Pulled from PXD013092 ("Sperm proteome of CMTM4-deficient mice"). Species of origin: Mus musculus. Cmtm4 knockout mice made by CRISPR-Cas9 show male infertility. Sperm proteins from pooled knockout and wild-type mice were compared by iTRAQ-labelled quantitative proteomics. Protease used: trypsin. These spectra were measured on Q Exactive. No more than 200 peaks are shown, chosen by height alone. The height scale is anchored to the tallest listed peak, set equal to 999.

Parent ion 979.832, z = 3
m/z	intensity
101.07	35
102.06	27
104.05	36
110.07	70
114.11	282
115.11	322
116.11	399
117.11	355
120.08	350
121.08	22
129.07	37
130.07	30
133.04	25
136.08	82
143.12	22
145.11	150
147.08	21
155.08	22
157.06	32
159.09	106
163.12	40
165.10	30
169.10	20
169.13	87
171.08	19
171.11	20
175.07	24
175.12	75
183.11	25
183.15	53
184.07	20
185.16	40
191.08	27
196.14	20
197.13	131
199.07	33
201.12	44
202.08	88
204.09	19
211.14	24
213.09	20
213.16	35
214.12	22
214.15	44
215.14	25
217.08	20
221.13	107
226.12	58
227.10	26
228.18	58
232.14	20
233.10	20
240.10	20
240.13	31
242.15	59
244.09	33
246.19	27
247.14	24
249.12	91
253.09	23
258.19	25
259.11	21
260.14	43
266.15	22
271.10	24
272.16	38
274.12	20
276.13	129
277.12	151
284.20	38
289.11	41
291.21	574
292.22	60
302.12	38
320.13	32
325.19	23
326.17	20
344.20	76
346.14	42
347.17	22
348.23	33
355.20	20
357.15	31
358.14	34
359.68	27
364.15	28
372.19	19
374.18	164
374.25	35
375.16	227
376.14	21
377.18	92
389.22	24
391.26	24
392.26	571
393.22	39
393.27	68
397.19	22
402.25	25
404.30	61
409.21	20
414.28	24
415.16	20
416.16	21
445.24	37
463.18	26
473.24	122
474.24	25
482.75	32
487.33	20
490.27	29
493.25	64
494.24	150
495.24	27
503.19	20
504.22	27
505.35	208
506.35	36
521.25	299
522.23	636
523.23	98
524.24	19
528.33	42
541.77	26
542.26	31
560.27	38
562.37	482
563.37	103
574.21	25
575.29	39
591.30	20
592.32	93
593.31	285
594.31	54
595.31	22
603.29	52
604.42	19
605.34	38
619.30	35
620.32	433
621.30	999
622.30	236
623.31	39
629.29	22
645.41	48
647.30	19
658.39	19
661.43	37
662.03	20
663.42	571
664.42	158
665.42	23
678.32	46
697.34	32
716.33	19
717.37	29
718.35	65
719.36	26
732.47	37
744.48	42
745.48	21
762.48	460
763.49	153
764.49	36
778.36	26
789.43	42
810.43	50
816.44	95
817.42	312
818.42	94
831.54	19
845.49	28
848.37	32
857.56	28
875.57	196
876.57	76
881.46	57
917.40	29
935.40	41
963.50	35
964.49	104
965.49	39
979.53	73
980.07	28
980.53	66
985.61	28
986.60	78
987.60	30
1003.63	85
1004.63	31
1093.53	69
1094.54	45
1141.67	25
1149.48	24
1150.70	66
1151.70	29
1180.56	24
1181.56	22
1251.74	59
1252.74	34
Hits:
- (itraq4)-N(deam)DFVPVFESSSNSMTFQIVTGLTK(itraq4) (confidence 0.98)
Chemical formula: C126[13C]6H205N29[15N]2O42S
Intensity explained: 75%
Bonds covered: 19 of 23
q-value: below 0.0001
Protein match: CUB and zona pellucida-like domain-containing protein 1 (Cuzd1, P70412)
Position in protein: 110-133
Observed mass: 2936.474 Da
Stretches of unproven order: S10-M14
Identified fragments:
b(4)	621.30
b(3)	522.23
y(1)	291.21
y(2)	392.26
y(5)	663.42
y(4)	562.37
y(6)	762.48
tag reporter	116.11
tag reporter	117.11
imm. F	120.08
tag reporter	115.11
b(6)	817.42
a(4)	593.31
tag reporter	114.11
b(4) isotope	622.30
b(2)	375.16
y(3)	505.35
y(7)	875.57
y(5) isotope	664.42
y(6) isotope	763.49
int. FE	277.12
tag ion	145.11
a(3)	494.24
int. VP	197.13
int. FQ	276.13
int. PVFE	473.24
int. TF-28	221.13
b(7)	964.49
y(4) isotope	563.37
b(3) isotope	523.23
int. TFQ	377.18
int. TF	249.12
int. SN	202.08
int. VP-28	169.13
y(8)	1003.63
y(8)-17	986.60
y(7) isotope	876.57
int. FVP	344.20
b(8)	1093.53
y(2) isotope	393.27
y(9)	1150.70
b(5)	718.35
y(1) isotope	292.22
y(10)	1251.74
int. QI	242.15
a(4) isotope	594.31
b(4)-18	603.29
y(5)-18	645.41
b(8) isotope	1094.54
int. VT	201.12
int. QI-28	214.15
b(1)	260.14
int. FES-18	346.14
a(6)	789.43
y(6)-18	744.48
int. SSN	289.11
int. IV-28	185.16
b(7) isotope	965.49
b(4) 2nd isotope	623.31
int. TGL	272.16
int. PVFES	560.27
int. SMT-18	302.12
imm. M	104.05
y(3) isotope	506.35
y(6) 2nd isotope	764.49
imm. Q	101.07
int. IV	213.16
y(2)-18	374.25
y(10) isotope	1252.74
b(2)-17	358.14
int. ES-18	199.07
int. SS-18	157.06
int. SMT	320.13
b(2)-18	357.15
y(8) isotope	1004.63
y(8)-17 isotope	987.60
y(9) isotope	1151.70
int. TFQI	490.27
int. FES	364.15
y(8)-18	985.61
y(7)-18	857.56
imm. E	102.06
b(3)-18	504.22
a(3) isotope	495.24
int. LT	215.14
int. VT-18	183.11
int. PVFE isotope	474.24
int. FQI	389.22
int. SS	175.07
int. SSN-18	271.10
b(9)	1180.56
int. FV	247.14
y(5) 2nd isotope	665.42
a(4) 2nd isotope	595.31
imm. F isotope	121.08
a(2)	347.17
b(9) isotope	1181.56
int. GL-28	143.12
int. FE-18	259.11
int. SS-28	147.08
int. SSSN	376.14
y(6)-18 isotope	745.48
int. SN-18	184.07
y(3)-18	487.33
int. GL	171.11
int. MT	233.10
a(1)	232.14
int. ES	217.08
int. PVFESS	647.30
b(3) 2nd isotope	524.24